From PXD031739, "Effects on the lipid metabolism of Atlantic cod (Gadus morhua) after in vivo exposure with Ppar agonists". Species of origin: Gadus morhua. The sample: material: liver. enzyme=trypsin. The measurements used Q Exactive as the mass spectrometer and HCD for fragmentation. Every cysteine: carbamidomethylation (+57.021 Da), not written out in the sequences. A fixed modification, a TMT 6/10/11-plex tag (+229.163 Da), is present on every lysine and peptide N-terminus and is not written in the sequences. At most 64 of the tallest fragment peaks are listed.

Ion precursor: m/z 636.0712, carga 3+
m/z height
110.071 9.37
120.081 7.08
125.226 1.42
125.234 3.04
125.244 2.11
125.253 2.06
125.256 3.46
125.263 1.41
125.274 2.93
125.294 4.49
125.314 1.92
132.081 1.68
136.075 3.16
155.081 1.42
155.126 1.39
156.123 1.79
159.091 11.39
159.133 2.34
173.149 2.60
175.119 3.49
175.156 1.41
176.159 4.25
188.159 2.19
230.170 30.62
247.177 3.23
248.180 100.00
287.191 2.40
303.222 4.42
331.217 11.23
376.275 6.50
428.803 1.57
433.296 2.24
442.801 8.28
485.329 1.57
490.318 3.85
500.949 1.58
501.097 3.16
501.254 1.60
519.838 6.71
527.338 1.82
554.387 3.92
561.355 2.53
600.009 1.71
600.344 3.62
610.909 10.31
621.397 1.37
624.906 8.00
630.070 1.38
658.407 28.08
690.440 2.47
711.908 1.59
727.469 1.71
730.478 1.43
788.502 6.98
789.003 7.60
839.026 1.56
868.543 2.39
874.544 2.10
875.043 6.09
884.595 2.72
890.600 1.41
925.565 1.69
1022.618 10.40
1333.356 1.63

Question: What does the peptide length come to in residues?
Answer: A total of 12 residues.

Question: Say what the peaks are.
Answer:
376.28,y1
490.32,y2
561.36,y3
658.41,y4
868.54,y6
925.57,y7
1022.62,y8
690.44,y9^2
788.50,y11^2
331.22,b1
527.34,b3
884.60,b4
442.80,b4^2
519.84,b6^2
624.91,b8^2
303.22,a1
630.07,p-H2O^3
554.39,internal-PVK
230.17,cleaved tag
789.00,y11^2+i

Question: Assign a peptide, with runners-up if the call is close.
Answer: TPVKPGPIPANK (probable, 90%)

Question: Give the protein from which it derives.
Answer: YLP motif-containing protein 1 (YLPM1, A0A8C5BAB0), residues 905 to 916.

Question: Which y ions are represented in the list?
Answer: y1, y2, y3, y4, y6, y7, y8, y9 and y11.